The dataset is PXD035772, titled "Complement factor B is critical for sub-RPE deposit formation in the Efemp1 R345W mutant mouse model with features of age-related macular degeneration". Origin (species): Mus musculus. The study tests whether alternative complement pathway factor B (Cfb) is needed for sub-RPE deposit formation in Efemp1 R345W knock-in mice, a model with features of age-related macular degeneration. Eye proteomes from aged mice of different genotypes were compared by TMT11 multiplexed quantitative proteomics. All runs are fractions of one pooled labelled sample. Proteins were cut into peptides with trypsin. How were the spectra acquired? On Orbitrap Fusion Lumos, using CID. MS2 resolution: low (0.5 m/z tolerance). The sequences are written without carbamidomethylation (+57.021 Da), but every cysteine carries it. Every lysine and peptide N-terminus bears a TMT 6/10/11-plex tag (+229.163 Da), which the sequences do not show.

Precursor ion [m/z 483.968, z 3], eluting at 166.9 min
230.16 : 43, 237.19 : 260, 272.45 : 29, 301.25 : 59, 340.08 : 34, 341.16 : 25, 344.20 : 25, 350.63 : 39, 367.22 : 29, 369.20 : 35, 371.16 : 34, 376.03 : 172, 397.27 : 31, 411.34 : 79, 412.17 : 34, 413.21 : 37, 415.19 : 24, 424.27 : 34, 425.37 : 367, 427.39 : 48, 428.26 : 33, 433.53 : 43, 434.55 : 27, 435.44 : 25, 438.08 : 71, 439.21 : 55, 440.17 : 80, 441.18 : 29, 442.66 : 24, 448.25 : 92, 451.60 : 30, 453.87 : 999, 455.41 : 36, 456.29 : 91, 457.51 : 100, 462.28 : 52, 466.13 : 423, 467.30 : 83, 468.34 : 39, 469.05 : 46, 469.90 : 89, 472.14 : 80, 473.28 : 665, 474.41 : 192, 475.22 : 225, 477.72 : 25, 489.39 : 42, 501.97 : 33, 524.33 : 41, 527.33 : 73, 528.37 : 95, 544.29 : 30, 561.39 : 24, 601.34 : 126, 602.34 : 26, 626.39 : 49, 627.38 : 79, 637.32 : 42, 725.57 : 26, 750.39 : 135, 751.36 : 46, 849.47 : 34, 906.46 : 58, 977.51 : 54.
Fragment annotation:
237.19	y2++
301.25	y4++
376.03	b4++
425.37	b5++
453.87	b6++
456.29	y2-NH3
473.28	y2
474.41	y2 M+1
524.33	b2
527.33	y3-NH3
544.29	y3
601.34	y4
602.34	y4 M+1
637.32	b3
750.39	b4
751.36	b4 M+1
849.47	b5
906.46	b6
977.51	b7
Peptide call: M[Oxidation]FLLVGAPK, probability 99%
Modifications: oxidation on M1
Molecular formula: C63[13C]8H118N12[15N]2O15S
Monoisotopic mass: 1448.8831 Da
Residues the ladder does not order: M1-F2, P8-K9